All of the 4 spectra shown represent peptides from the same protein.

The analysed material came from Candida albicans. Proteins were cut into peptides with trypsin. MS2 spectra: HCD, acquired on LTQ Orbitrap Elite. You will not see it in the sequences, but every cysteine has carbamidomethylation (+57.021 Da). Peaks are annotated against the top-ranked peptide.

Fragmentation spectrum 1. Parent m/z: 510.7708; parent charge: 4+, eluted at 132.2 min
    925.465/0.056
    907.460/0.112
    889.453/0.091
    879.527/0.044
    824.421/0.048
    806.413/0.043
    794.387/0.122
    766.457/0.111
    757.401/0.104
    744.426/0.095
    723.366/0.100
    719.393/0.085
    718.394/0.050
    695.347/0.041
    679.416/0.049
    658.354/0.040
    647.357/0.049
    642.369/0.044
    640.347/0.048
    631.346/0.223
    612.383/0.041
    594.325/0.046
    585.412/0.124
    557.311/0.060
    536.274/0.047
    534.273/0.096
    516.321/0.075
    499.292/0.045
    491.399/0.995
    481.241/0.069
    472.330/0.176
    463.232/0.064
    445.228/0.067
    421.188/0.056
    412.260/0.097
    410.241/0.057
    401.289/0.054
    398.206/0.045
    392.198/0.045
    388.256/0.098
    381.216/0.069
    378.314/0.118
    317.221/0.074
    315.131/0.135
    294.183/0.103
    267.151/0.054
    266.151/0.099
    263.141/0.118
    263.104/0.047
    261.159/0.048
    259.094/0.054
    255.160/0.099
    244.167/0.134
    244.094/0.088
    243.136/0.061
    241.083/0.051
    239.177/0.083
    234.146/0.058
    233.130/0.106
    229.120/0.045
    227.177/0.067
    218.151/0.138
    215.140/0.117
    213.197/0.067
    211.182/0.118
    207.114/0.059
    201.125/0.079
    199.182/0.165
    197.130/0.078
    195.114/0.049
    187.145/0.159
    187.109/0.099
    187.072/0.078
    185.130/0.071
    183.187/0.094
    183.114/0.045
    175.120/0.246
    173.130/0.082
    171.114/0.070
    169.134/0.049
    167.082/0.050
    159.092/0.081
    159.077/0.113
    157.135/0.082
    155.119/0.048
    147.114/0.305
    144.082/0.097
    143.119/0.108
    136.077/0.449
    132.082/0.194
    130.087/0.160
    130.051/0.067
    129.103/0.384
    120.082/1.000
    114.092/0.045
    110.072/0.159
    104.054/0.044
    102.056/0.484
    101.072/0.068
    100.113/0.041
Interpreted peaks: y1 +K (147.114); y2 +A (218.151); y3 +V (317.221); y4 +A (388.256); y5 +Q (516.321); y6 +D (631.346); y7 +L (744.426); b2 +IE (243.136); b4 +HT (481.241); b5 +I (594.325); b6 +E (723.366); b7 +T (824.421); b8 +T (925.465); b8²⁺ (463.232); y1-H2O (129.103); y1-NH3 (130.087); y2-NH3 (201.125); y5-NH3 (499.292); b7-H2O (806.413); b8-H2O (907.460); a2 (215.140); imm(Q) (101.072); imm(E) (102.056); imm(H) (110.072)
Call: IEHTIETTLEELDQAVAK (prob. 99%)

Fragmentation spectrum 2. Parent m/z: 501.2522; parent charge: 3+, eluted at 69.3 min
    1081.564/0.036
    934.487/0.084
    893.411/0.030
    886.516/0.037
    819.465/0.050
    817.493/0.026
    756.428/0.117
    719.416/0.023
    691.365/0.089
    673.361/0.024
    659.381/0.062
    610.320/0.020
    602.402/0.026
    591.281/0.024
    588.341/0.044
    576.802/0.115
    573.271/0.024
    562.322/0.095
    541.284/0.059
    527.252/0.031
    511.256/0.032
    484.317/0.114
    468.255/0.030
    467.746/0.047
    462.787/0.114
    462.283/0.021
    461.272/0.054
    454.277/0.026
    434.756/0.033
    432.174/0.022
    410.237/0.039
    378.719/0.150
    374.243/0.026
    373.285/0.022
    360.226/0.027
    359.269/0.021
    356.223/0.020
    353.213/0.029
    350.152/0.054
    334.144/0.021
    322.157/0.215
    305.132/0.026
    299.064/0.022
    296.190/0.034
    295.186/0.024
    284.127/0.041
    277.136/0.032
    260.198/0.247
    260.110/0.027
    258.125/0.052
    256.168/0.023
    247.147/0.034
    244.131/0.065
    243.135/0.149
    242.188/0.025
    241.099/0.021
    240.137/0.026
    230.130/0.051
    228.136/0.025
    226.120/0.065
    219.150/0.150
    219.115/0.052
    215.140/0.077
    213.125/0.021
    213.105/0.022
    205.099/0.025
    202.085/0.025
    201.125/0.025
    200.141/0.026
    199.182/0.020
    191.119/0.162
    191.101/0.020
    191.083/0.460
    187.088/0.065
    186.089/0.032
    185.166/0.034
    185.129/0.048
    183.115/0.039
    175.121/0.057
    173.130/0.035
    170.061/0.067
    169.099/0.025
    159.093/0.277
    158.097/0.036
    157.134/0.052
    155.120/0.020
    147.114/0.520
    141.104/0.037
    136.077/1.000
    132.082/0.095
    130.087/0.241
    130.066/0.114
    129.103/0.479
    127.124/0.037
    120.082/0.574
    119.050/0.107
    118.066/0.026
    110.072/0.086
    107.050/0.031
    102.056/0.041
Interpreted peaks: y1 +K (147.114); y2 +I (260.198); y3 +N (374.243); y4 +S (461.272); y5 +T (562.322); y6 +E (691.365); y7 +K (819.465); y7²⁺ (410.237); y8 +D (934.487); y8²⁺ (467.746); y9 +F (1081.564); y9²⁺ (541.284); y10²⁺ +A (576.802); b2 +YW (350.152); y1-H2O (129.103); y1-NH3 (130.087); y2-H2O (242.188); y6-H2O (673.361); a2 (322.157); AF-CO internal (191.119); NI-CO internal (200.141); SN internal (202.085); AF internal (219.115); NI internal (228.136); WA-CO internal (230.130); DK internal (244.131); WA internal (258.125); AFD internal (334.144); ETSN internal (432.174); imm(E) (102.056); imm(F) (120.082); imm(Y) (136.077); imm(W) (159.093)
Call: YWAFDKETSNIK (prob. 99%)
Likely interfering peptide: VFPADINVK, charge 2, m/z 501.79; its peaks: b2 (247.147); y3 (360.226); y5 (588.341); y6 (659.381); y7 (756.428)

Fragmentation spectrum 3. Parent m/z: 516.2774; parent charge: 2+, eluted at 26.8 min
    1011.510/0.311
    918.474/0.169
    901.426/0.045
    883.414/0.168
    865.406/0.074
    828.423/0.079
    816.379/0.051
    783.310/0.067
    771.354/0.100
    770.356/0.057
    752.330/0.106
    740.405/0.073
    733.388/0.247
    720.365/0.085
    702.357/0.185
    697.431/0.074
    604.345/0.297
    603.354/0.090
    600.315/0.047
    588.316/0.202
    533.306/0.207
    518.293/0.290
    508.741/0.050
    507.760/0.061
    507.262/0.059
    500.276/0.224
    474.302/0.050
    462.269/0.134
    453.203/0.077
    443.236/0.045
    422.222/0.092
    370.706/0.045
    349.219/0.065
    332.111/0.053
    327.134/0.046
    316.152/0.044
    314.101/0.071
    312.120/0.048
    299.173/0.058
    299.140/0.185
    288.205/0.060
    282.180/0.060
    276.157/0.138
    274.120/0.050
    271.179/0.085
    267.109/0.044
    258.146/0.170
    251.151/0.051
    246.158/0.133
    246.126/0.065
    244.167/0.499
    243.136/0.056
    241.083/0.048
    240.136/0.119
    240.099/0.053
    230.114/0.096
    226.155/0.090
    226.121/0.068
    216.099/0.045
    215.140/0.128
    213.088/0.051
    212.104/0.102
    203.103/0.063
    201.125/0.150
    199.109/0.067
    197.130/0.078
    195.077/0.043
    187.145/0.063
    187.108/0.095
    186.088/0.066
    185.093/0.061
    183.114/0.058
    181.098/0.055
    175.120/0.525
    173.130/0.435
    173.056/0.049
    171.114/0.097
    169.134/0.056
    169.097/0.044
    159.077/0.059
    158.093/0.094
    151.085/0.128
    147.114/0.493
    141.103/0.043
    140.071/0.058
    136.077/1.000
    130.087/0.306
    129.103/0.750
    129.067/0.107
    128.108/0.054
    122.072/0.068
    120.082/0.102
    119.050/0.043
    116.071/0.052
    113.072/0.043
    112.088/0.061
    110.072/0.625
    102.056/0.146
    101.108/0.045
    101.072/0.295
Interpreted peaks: y1 +R (175.120); y4 +STV (462.269); y5 +A (533.306); y6 +A (604.345); y7 +E (733.388); y9 +GQ (918.474); b2 +LG (171.114); b3 +Q (299.173); y1-NH3 (158.093); y8-H2O²⁺ (422.222); a3 (271.179); imm(Q) (101.072); imm(E) (102.056); imm(R-NH3) (112.088)
Call: LGQEAASTVR (prob. 90%)

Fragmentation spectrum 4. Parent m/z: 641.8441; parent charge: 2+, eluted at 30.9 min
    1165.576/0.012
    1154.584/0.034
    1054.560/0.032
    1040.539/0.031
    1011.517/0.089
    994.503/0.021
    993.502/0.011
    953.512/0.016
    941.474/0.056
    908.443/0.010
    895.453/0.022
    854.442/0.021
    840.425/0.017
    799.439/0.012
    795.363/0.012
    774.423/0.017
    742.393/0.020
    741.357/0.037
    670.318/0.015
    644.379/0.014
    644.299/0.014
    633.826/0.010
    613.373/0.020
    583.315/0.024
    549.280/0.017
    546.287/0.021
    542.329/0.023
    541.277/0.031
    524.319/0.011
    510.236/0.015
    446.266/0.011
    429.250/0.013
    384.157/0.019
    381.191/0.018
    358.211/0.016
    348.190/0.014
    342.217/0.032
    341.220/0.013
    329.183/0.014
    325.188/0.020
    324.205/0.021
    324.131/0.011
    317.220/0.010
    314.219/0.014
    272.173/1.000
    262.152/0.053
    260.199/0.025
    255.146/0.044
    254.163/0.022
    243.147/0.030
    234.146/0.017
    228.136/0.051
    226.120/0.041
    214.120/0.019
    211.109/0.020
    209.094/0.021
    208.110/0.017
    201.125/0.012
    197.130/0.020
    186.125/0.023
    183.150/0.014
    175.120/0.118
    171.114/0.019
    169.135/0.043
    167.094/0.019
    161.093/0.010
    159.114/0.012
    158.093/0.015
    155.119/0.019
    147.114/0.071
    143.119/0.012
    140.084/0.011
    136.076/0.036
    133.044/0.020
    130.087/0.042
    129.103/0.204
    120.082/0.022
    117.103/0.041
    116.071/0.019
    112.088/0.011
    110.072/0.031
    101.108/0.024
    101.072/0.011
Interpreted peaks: y1 +R (175.120); y2 +P (272.173); y5 +GPD (541.277); y6 +E (670.318); y7 +A (741.357); y8 +L (854.442); y9 +S (941.474); y10 +V (1040.539); y11 +N (1154.584); b2 +KN (243.147); b3 +V (342.217); b4 +S (429.250); b5 +L (542.329); b6 +A (613.373); b8 +EG (799.439); b10 +PD (1011.517); y1-NH3 (158.093); y2-H2O (254.163); y2-NH3 (255.146); b2-NH3 (226.120); b3-H2O (324.205); b3-NH3 (325.188); b5-H2O (524.319); b10-H2O (993.502); b10-NH3 (994.503); a1 (101.108); a3 (314.219); NV-CO internal (186.125); SL internal (201.125); NV internal (214.120); imm(R-NH3) (112.088)
Call: KNVSLAEGPDPR (prob. 99%)

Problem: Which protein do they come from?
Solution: Acyl-coenzyme A oxidase (POX1-3, Q5AJD9).

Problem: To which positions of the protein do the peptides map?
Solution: KNVSLAEGPDPR (6-17), YWAFDKETSNIK (138-149), IEHTIETTLEELDQAVAK (372-389), LGQEAASTVR (530-539).

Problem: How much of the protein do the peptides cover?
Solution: The sequence coverage is 52 of 709 residues, equal to 7%.